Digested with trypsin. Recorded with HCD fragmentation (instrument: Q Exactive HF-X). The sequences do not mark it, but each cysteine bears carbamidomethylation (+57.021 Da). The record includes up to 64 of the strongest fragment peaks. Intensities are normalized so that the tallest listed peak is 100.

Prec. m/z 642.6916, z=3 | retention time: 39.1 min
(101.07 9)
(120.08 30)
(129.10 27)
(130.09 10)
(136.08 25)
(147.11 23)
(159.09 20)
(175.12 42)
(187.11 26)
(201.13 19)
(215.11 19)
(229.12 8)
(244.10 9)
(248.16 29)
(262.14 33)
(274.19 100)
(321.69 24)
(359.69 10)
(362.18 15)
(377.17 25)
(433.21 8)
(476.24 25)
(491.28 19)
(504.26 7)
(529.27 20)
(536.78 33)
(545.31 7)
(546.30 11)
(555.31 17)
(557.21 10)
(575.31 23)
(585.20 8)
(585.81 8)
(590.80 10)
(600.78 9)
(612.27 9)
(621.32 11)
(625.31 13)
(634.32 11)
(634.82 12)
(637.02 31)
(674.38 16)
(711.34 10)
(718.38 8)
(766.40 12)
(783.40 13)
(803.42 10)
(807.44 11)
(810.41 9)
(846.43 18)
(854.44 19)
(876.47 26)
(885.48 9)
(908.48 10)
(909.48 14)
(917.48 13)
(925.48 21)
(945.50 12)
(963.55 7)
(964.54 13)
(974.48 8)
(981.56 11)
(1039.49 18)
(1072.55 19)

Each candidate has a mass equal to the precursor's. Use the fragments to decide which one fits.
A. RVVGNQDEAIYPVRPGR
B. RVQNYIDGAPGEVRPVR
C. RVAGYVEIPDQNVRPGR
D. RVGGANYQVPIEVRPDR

D
Tally of matched b and y ions: 3 for A, 4 for B, 3 for C and 12 for D.

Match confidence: 99%
Fragment ions:
175.12 → y1+
637.02 → p-NH3+++
120.08 → b2-NH3++
876.47 → b16++
136.08 → imm Y
321.69 → y5++
491.28 → y8++
846.43 → b8+
555.31 → b6+
964.54 → y8-NH3+
945.50 → b9+
981.56 → y8+
807.44 → y14++
359.69 → b7++
101.07 → imm Q
885.48 → y16++
718.38 → b7+
963.55 → y8-H2O+